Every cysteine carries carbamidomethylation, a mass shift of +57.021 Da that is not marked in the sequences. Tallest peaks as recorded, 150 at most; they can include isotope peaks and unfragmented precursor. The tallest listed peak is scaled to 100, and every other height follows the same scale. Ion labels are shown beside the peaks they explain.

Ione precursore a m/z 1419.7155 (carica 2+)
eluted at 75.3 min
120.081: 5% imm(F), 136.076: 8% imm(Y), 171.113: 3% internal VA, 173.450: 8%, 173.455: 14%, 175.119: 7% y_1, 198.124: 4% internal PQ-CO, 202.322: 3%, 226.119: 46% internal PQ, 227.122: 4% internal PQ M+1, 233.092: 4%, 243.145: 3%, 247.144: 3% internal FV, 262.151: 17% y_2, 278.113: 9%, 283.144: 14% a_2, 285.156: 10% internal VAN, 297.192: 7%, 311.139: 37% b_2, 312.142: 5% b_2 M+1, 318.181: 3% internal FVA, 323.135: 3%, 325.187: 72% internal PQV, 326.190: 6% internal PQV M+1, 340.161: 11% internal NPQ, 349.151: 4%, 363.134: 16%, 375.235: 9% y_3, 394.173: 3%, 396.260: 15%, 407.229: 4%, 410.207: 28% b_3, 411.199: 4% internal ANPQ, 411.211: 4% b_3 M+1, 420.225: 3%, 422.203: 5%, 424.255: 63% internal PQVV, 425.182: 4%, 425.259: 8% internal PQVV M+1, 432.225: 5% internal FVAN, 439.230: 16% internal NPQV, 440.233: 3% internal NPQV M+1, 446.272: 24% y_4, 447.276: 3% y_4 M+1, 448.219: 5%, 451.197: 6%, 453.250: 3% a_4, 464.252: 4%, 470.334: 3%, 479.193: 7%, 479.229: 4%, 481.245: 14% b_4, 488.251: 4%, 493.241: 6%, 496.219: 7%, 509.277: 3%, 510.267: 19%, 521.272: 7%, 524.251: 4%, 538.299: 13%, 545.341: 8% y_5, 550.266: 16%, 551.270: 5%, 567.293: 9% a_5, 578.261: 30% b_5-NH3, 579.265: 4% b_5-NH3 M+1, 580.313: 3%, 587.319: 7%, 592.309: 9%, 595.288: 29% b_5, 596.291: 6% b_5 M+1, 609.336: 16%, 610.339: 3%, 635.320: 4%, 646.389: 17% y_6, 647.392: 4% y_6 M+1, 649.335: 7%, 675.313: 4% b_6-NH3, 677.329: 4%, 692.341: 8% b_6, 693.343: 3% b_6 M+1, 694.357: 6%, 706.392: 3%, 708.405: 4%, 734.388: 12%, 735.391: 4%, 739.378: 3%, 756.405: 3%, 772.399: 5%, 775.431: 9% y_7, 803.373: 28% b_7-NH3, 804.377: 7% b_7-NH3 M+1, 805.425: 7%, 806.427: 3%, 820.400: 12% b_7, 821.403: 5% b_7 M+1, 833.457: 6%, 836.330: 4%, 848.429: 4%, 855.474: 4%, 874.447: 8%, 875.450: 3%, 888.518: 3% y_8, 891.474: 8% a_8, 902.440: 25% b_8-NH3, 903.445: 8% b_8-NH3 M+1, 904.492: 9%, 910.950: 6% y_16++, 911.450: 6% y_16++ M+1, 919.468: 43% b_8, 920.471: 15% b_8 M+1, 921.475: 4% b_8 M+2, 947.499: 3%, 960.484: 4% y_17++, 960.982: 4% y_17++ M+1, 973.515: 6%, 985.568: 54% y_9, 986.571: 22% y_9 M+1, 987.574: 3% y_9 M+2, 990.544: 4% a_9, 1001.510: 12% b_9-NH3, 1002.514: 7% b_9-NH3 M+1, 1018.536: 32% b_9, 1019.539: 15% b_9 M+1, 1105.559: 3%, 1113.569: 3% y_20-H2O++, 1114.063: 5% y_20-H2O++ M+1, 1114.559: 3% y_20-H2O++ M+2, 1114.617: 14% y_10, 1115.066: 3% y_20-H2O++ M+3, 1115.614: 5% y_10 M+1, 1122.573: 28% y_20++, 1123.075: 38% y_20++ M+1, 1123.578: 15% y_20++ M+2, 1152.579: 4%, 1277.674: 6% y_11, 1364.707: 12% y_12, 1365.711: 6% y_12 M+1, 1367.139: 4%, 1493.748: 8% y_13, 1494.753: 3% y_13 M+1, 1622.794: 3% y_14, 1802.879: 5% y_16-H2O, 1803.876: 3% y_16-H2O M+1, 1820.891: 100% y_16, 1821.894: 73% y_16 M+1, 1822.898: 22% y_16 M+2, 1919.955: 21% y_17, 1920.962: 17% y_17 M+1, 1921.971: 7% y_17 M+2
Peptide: YFVANPQVVPTEESYEPLETVALSR
Est. probability: 99%
PTMs: none; Precursor error: +1.4 ppm; Matched intensity: 77%; Bonds covered: 22 of 24; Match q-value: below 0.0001; Measured neutral mass: 2837.416 Da; Order not shown by the fragments: Y1-F2, P10-T11

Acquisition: Species listed for the study: Sulfurospirillum multivorans and Sulfurospirillum cavolei NBRC 109482. Sample details: material: cells; extract: crude extract, short SDS gel cleanup. The digestion used trypsin. Fragmentation: HCD; instrument: Orbitrap Fusion.